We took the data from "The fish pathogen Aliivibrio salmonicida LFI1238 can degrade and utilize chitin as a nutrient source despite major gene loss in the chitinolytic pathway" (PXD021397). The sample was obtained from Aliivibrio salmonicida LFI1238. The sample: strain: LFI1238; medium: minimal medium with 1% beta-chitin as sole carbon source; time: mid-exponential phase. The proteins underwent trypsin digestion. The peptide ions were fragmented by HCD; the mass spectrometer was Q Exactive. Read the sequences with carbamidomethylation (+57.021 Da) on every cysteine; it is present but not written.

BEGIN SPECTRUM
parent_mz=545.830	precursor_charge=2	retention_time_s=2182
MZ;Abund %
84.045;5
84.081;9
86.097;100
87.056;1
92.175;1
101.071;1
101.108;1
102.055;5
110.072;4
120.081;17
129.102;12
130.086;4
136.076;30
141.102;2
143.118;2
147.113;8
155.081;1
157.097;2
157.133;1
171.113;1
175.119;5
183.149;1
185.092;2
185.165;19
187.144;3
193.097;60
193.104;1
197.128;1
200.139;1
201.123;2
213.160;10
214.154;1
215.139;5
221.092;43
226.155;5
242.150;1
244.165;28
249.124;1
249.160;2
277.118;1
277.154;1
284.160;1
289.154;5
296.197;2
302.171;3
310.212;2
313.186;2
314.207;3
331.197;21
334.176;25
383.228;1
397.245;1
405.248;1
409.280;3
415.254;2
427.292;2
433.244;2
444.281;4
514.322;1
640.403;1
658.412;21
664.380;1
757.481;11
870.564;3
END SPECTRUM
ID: GYLVITISPK
ID confidence: 0.99
Alternative assignments: n/a
PTMs: none
Formula: C52H87N11O14
Bond coverage: 7 of 9
Taxon: Aliivibrio salmonicida
Precursor neutral mass: 1089.645 Da
Order not fixed by the main ion series: G1-Y2, I5-T6
Interpreted peaks: 84.081: imm(K-NH3), 86.097: imm(L/I), 101.108: imm(K), 129.102: y1-H2O, 130.086: y1-NH3, 136.076: imm(Y), 147.113: y1, 157.097: internal-SP-CO, 185.092: internal-SP, 185.165: internal-LV-CO, 187.144: internal-IT-CO, 193.097: a2, 197.128: internal-IT-H2O, 201.123: internal-IS, 213.160: internal-LV, 215.139: internal-IT, 221.092: b2, 226.155: y2-H2O, 244.165: y2, 249.160: internal-YL-CO, 277.154: internal-YL, 284.160: internal-TIS-H2O, 296.197: internal-VIT-H2O, 302.171: internal-TIS, 313.186: y3-H2O, 314.207: internal-VIT, 331.197: y3, 334.176: b3, 405.248: a4, 415.254: internal-ITIS, 427.292: internal-LVIT, 433.244: b4, 444.281: y4, 640.403: y6-H2O, 658.412: y6, 757.481: y7, 870.564: y8